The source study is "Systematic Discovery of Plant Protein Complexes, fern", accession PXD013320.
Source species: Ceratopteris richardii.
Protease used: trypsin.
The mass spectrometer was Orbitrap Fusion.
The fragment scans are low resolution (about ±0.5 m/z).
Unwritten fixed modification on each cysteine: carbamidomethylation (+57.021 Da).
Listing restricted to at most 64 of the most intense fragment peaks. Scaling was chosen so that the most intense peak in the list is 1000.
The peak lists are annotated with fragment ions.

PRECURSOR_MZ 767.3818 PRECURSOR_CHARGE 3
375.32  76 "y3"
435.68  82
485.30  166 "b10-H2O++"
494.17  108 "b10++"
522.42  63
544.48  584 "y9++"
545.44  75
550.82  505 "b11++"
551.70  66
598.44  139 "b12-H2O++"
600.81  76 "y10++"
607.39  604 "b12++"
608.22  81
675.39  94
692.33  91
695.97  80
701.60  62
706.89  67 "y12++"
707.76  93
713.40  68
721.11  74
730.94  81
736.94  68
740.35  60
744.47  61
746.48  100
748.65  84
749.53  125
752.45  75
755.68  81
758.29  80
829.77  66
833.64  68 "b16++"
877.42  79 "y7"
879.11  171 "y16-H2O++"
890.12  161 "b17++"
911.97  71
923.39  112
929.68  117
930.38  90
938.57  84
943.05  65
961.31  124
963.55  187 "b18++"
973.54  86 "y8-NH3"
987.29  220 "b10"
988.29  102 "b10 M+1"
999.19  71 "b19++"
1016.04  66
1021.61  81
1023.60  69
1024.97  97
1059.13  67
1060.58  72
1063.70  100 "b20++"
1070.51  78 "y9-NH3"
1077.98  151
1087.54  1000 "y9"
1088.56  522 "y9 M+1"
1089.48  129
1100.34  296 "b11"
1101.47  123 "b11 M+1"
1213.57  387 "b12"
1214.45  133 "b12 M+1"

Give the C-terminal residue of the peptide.
Arginine, symbol R.

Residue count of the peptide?
21 residues long.

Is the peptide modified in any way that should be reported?
Yes. Reportable: oxidation on M7.

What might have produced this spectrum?
  HGSDEAM(+15.99)GSVLIPLNQLFAER (confidence 0.98)